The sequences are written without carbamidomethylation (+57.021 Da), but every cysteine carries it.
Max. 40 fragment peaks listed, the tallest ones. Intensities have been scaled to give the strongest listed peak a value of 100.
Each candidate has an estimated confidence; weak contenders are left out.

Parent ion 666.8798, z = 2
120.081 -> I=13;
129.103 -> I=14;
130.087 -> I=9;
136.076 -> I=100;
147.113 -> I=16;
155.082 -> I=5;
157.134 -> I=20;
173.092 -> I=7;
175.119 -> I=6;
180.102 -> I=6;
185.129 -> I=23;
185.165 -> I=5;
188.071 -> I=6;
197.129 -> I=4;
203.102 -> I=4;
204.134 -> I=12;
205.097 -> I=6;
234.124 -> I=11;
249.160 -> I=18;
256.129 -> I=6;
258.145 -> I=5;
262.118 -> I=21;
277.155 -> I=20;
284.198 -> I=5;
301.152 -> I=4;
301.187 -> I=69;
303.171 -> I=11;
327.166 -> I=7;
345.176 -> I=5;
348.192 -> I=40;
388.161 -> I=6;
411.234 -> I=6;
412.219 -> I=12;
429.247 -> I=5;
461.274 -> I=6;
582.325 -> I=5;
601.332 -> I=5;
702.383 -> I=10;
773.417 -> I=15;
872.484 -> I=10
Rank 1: ALYLVATTAQPGK (0.99)
Modifications: none
Elemental formula: C61H101N15O18
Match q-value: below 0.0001
Species: Proteus mirabilis
Residues the ladder does not order: A1-L2, T8-A9
Fragment ions: [(129.103, "y1-H2O"), (130.087, "y1-NH3"), (136.076, "immonium Y"), (147.113, "y1"), (155.082, "PG internal"), (157.134, "a2"), (173.092, "AT internal"), (185.129, "b2"), (203.102, "TT internal"), (204.134, "y2"), (249.160, "LY-CO internal"), (277.155, "LY internal"), (284.198, "LVA internal"), (301.152, "TAQ internal"), (301.187, "y3"), (345.176, "ATTA internal"), (348.192, "b3"), (411.234, "y4-H2O"), (412.219, "y4-NH3"), (429.247, "y4"), (461.274, "b4"), (601.332, "y6"), (702.383, "y7"), (773.417, "y8"), (872.484, "y9")]

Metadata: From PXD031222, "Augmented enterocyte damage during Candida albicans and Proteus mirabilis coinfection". The study's record names Candida albicans and Proteus mirabilis HI4320. Recorded for this sample: strain: HI4320; medium: KBM cell culture medium; treatment: none (unconditioned medium); time: 5 h. Proteins were cut into peptides with trypsin. What were the spectra measured on? Q Exactive HF.